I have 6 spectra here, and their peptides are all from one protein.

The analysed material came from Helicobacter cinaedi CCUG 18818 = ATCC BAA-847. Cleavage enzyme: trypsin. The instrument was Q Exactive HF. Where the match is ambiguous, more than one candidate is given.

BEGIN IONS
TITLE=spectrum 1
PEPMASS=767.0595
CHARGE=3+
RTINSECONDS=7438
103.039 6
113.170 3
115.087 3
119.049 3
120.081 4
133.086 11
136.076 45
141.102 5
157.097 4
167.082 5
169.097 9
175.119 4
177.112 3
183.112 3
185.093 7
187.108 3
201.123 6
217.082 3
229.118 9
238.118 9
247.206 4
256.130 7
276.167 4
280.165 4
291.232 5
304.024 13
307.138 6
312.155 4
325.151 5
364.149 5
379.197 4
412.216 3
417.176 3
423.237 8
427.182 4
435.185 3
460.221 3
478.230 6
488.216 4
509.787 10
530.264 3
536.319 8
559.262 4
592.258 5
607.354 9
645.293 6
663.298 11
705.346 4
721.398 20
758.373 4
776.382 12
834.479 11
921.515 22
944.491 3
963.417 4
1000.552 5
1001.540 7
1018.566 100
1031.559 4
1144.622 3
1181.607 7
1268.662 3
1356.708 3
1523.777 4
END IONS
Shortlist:
  IDLSEFAPASSYPSLNALFTR - firm, 99%
Fragment assignments:
- y9+, 1018.566
- immonium Y, 136.076
- y8+, 921.515
- y6+, 721.398
- b7+, 776.382
- y7+, 834.479
- y9++, 509.787
- b2+, 229.118
- internal-PAS-H2O, 238.118
- y5+, 607.354
- internal-AP, 169.097
- y3+, 423.237
- y4+, 536.319
- internal-PS, 185.093
- internal-PAS, 256.130
- y9-NH3+, 1001.540
- a2+, 201.123
- internal-PS-H2O, 167.082
- y9-H2O+, 1000.552
- internal-AP-CO, 141.102
- internal-SEF, 364.149
- y1+, 175.119
- internal-PS-CO, 157.097
- b6+, 705.346
- b7-H2O+, 758.373
- y2+, 276.167
- immonium F, 120.081
- y14+, 1523.777
- internal-SE, 217.082
- internal-SEFA, 435.185
- internal-PSLN, 412.216
- y11+, 1268.662

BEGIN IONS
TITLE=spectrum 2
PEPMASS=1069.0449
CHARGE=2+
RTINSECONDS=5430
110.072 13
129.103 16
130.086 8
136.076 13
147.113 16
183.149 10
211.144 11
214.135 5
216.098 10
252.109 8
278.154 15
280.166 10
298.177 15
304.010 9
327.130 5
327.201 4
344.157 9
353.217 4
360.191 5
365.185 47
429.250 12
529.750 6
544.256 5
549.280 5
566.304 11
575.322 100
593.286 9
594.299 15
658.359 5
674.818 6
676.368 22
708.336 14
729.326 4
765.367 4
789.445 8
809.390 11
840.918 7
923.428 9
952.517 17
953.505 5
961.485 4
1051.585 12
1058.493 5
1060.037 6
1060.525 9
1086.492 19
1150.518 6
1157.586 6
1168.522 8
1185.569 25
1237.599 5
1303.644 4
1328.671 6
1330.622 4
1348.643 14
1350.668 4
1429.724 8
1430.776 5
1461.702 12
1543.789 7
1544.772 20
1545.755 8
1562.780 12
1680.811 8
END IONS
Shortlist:
  TNAGLHNTNYVYLTPISMK - firm, 99%
Fragment assignments:
- y5+, 575.322
- y3+, 365.185
- b11+, 1185.569
- y6+, 676.368
- b14-H2O+, 1544.772
- b10+, 1086.492
- y8+, 952.517
- y1+, 147.113
- y1-H2O+, 129.103
- internal-PIS, 298.177
- b6+, 594.299
- y2+, 278.154
- b12+, 1348.643
- b7+, 708.336
- immonium Y, 136.076
- immonium H, 110.072
- b14+, 1562.780
- y9+, 1051.585
- b13+, 1461.702
- a6+, 566.304
- internal-PI, 211.144
- b8+, 809.390
- internal-PIS-H2O, 280.166
- b2+, 216.098
- internal-PI-CO, 183.149
- b11++, 593.286
- b9+, 923.428
- b4+, 344.157
- precursor-NH3++, 1060.525
- b11-NH3+, 1168.522
- b14-NH3+, 1545.755
- y7+, 789.445
- y12+, 1429.724
- y1-NH3+, 130.086
- internal-HN, 252.109
- y14+, 1680.811
- y13+, 1543.789
- y14++, 840.918
- y11+, 1328.671
- b12++, 674.818
- precursor-H2O++, 1060.037
- b4-NH3+, 327.130
- y6-H2O+, 658.359
- b12-H2O+, 1330.622
- y17++, 961.485

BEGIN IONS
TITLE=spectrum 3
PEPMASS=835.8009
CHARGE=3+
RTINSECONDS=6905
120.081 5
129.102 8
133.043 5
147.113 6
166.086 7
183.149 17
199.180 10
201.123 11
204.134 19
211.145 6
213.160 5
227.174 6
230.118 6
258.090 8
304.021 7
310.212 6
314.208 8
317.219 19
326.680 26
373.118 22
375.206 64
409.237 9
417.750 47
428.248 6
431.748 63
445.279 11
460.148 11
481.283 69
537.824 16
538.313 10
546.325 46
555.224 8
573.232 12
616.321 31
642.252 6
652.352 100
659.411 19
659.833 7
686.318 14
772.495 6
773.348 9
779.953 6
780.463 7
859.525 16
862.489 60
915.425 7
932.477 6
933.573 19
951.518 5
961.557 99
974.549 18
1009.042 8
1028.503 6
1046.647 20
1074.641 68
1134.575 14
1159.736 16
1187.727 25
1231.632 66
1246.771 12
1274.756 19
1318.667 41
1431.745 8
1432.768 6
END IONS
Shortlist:
  RPVNANPIVLISPC[+57.0215]DSLITQLGK - firm, 99%
Fragment assignments:
- b6+, 652.352
- b9+, 961.557
- b9++, 481.283
- b10+, 1074.641
- y11+, 1231.632
- b7++, 375.206
- b8++, 431.748
- b8+, 862.489
- y5+, 546.325
- y12+, 1318.667
- y11++, 616.321
- b6++, 326.680
- b11+, 1187.727
- internal-PC[+57.0215]D, 373.118
- a10+, 1046.647
- y2+, 204.134
- y6+, 659.411
- b12+, 1274.756
- y3+, 317.219
- y9+, 974.549
- internal-PI-CO, 183.149
- a11+, 1159.736
- b10++, 537.824
- y8+, 859.525
- y10+, 1134.575
- internal-PC[+57.0215]DSLI, 686.318
- internal-PC[+57.0215]DSL, 573.232
- internal-SPC[+57.0215]D, 460.148
- y4+, 445.279
- internal-IS, 201.123
- internal-LI-CO, 199.180
- b5+, 538.313
- internal-PC[+57.0215], 258.090
- internal-LIS, 314.208
- y13+, 1431.745
- y1-H2O+, 129.102
- y12++, 659.833
- internal-PI, 211.145
- internal-PIV, 310.212
- y1+, 147.113
- internal-LI, 227.174
- y4-NH3+, 428.248
- y7+, 772.495
- immonium C(cam), 133.043
- internal-IV, 213.160

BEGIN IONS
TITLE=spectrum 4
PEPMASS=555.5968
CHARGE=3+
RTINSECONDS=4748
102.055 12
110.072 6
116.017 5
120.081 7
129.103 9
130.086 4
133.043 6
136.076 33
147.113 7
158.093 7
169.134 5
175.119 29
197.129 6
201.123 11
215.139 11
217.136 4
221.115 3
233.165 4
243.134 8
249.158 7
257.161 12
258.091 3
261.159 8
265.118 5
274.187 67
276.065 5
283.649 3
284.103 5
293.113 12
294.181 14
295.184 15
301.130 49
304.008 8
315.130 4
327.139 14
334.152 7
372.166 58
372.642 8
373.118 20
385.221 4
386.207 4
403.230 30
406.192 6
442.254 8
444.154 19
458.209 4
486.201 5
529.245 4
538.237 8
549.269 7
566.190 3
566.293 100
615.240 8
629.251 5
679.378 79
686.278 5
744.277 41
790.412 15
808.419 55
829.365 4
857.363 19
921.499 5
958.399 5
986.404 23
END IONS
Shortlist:
  YHAPC[+57.0215]DLEIYEVR - firm, 99%
Fragment assignments:
- y4+, 566.293
- y5+, 679.378
- y2+, 274.187
- b3+, 372.166
- y6+, 808.419
- b2+, 301.130
- b6+, 744.277
- immonium Y, 136.076
- y3+, 403.230
- y1+, 175.119
- b8+, 986.404
- internal-PC[+57.0215]D, 373.118
- internal-APC[+57.0215]D, 444.154
- b7+, 857.363
- y6-H2O+, 790.412
- internal-YE, 293.113
- y2-NH3+, 257.161
- immonium E, 102.055
- internal-LE-CO, 215.139
- internal-LE, 243.134
- b6++, 372.642
- internal-PC[+57.0215]DLE, 615.240
- y4-NH3+, 549.269
- y1-NH3+, 158.093
- immonium H, 110.072
- immonium C(cam), 133.043
- internal-PC[+57.0215]DL, 486.201
- b5+, 629.251
- internal-YE-CO, 265.118
- internal-C[+57.0215]D, 276.065
- y7+, 921.499
- a7+, 829.365
- y3-NH3+, 386.207
- y3-H2O+, 385.221
- b5++, 315.130
- y4++, 283.649
- internal-PC[+57.0215], 258.091

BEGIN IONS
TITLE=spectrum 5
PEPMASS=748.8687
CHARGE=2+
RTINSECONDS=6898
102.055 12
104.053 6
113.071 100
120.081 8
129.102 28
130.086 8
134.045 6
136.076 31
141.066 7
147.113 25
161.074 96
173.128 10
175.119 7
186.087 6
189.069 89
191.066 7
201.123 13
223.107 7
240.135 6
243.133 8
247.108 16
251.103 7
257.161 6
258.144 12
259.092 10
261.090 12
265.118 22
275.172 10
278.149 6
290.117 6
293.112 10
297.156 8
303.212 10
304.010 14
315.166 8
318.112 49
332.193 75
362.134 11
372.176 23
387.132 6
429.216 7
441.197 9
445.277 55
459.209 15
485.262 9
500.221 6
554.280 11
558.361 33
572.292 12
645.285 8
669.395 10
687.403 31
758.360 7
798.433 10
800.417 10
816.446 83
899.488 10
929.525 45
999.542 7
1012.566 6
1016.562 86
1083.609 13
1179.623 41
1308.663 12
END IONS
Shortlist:
  GMEYSIEELLGQK - firm, 99%
Fragment assignments:
- a2+, 161.074
- b2+, 189.069
- y9+, 1016.562
- y7+, 816.446
- y3+, 332.193
- y4+, 445.277
- b3+, 318.112
- y8+, 929.525
- y10+, 1179.623
- y5+, 558.361
- y6+, 687.403
- immonium Y, 136.076
- y1-H2O+, 129.102
- y1+, 147.113
- internal-IEE, 372.176
- internal-EY-CO, 265.118
- internal-SIEE, 459.209
- internal-SI, 201.123
- immonium E, 102.055
- y11+, 1308.663
- internal-ME, 261.090
- y2-NH3+, 258.144
- internal-EE, 259.092
- y7-H2O+, 798.433
- internal-EY, 293.112
- y2+, 275.172
- y6-H2O+, 669.395
- internal-SI-CO, 173.128
- internal-IEEL, 485.262
- y1-NH3+, 130.086
- internal-IE, 243.133
- y3-NH3+, 315.166
- internal-YS-CO, 223.107
- internal-YS, 251.103
- y9-NH3+, 999.542
- y2-H2O+, 257.161
- immonium M, 104.053
- a3+, 290.117
- internal-GQ, 186.087

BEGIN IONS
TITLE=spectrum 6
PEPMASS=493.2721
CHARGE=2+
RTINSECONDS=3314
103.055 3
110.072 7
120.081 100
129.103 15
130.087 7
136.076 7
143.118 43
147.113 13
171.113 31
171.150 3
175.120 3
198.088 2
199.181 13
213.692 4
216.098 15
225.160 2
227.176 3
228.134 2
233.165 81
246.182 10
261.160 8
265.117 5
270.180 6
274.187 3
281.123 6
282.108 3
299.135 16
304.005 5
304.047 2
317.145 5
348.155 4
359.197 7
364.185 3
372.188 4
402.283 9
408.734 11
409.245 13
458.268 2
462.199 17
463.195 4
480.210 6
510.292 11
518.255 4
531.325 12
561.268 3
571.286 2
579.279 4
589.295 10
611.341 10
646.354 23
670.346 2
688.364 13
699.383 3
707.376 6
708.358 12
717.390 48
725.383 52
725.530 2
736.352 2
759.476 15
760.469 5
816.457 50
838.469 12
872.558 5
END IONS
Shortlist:
  FINTTYVK - firm, 99%
Fragment assignments:
- immonium F, 120.081
- a2+, 233.165
- y6+, 725.383
- internal-NTT-H2O, 299.135
- internal-NT, 216.098
- y1-H2O+, 129.103
- y1+, 147.113
- y3+, 409.245
- y7+, 838.469
- y6-NH3+, 708.358
- y4+, 510.292
- y5+, 611.341
- y2+, 246.182
- b2+, 261.160
- y1-NH3+, 130.087
- immonium Y, 136.076
- y6-H2O+, 707.376
- internal-NTTY, 480.210
- internal-NTT, 317.145
- internal-TY, 265.117
- internal-TYV, 364.185
- internal-NT-H2O, 198.088
- internal-IN, 228.134

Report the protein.
phosphatidylserine decarboxylase (psd, A0ABN0BDJ6).

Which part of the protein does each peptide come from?
FINTTYVK (26-33), IDLSEFAPASSYPSLNALFTR (37-57), RPVNANPIVLISPCDSLITQLGK (63-85), GMEYSIEELLGQK (96-108), YHAPCDLEIYEVR (128-140), TNAGLHNTNYVYLTPISMK (202-220).

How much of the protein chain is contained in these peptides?
Residues covered: 97; residues in the protein: 261; coverage: 37%.